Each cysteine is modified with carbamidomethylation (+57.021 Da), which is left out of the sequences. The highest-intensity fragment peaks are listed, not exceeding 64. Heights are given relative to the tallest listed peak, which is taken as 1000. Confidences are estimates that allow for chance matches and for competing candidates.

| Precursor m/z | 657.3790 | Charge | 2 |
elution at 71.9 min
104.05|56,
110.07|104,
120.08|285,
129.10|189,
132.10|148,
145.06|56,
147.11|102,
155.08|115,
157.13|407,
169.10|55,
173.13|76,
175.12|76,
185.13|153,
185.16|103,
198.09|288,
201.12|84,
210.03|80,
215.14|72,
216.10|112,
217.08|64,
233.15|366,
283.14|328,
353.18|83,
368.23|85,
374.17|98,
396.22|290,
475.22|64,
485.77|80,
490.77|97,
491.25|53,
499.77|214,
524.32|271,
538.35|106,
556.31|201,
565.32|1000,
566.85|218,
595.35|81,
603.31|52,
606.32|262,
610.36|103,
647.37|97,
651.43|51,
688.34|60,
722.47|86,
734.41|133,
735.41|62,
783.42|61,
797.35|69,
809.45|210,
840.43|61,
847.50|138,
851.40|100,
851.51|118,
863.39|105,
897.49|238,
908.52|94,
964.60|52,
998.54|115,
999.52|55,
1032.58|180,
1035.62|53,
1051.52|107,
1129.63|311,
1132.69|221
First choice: ALPGQLKPFETL (0.99)
PTMs: none
Mass error: +3.3 ppm
Taxon: Homo sapiens
Neutral mass: 1312.743 Da
Order taken from the database: A1-L2, G4-Q5, P8-E10
Labelled peaks: 120.08 (F immonium), 132.10 (y1), 157.13 (a2), 185.13 (b2), 215.14 (y2-H2O), 233.15 (y2), 283.14 (PGQ internal), 374.17 (PFE internal), 396.22 (LPGQ internal), 475.22 (PFET internal), 491.25 (y4-H2O), 524.32 (PGQLK internal), 556.31 (y10-H2O++), 565.32 (y10++), 606.32 (y5), 734.41 (y6), 847.50 (y7), 1032.58 (y9), 1129.63 (y10)

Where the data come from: Sample species: Homo sapiens. Sample conditions: material: tracheal aspirate; clinical group: intubated premature infant with lung injury. Proteolytic enzyme: trypsin. Fragment spectra were generated by HCD and measured on Q Exactive.